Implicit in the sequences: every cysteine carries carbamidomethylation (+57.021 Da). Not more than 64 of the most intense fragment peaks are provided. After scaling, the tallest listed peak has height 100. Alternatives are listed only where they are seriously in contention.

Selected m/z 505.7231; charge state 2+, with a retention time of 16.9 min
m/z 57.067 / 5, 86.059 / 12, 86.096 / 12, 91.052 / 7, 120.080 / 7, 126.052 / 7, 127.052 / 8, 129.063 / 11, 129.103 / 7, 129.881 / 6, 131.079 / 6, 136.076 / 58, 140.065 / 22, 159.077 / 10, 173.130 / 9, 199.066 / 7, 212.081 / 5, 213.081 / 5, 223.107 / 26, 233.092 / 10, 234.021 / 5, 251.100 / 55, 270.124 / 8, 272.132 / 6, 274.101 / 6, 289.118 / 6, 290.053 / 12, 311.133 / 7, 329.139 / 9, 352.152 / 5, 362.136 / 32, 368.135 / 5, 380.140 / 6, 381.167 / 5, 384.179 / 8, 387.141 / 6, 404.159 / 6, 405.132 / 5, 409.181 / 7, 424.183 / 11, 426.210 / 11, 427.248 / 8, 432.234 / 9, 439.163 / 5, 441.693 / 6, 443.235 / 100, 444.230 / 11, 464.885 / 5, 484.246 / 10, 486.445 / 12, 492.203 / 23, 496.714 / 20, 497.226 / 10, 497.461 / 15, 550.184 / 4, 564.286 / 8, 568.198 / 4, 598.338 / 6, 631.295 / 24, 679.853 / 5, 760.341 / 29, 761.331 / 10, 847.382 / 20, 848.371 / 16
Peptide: YSEGMPGNR 95%
Mods: none | Chemical formula: C41H63N13O15S | Precursor error: +2.9 ppm | Explained intensity: 52% | From protein: Serine hydroxymethyltransferase (L484_026837, W9RUJ2) | Position in protein: 59-67 | Observed mass: 1009.432 Da | Residues the ladder does not order: G4-M5, P6-R9
Peak assignments:
- 136.076: Imm-Y
- 223.107: a2
- 233.092: b2-H2O
- 251.100: b2
- 272.132: y2-NH3
- 274.101: internal SEG
- 352.152: a3
- 362.136: b3-H2O
- 380.140: b3
- 424.183: y8++
- 426.210: y4-NH3
- 443.235: y4
- 496.714: p-H2O++
- 550.184: b5-H2O
- 568.198: b5
- 631.295: y6
- 760.341: y7
- 847.382: y8

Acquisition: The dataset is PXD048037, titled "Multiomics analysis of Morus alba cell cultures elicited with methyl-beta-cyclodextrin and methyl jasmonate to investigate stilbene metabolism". This sample is of Morus alba origin. Proteolytic enzyme: trypsin. Instrument: 6550 iFunnel Q-TOF LC/MS, CID.